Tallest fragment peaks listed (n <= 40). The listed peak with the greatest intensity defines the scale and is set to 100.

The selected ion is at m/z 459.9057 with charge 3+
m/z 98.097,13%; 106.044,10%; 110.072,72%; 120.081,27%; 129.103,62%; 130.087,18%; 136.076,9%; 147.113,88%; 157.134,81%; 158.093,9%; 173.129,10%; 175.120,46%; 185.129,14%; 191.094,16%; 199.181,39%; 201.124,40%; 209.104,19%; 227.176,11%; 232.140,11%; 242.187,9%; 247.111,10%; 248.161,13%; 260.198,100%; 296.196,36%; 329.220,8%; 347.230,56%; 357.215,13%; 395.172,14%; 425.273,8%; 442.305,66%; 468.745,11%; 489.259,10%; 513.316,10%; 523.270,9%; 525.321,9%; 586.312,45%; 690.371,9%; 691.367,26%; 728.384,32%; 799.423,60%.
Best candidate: ALDAAHAAAPAWGR, 0.99
Elemental formula: C61H92N20O17; Calculated monoisotopic mass: 1376.6949 Da; Error: +0.2 ppm; Matched intensity: 34%; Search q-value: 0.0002; Protein: EPTC-inducible aldehyde dehydrogenase (thcA, A0ABY3YSX5); Species: Streptomyces rimosus; Order taken from the database: A1-L2, D3-A5, A11-W12
Assignments:
- y1, 175.120
- y2, 232.140
- y4, 489.259
- y5, 586.312
- y7, 728.384
- y8, 799.423
- y9(2+), 468.745
- b2, 185.129
- y1-NH3, 158.093
- a2, 157.134
- imm H, 110.072

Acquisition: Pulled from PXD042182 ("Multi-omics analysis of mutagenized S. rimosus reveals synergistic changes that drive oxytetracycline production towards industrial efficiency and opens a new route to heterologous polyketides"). In terms of species, the sample is from Streptomyces rimosus subsp. rimosus. Sample conditions: material: cells. The proteins were cleaved with trypsin. Analysis was carried out on Q Exactive HF. Where isotope peaks gave a fragment's charge, it was converted to its singly charged m/z.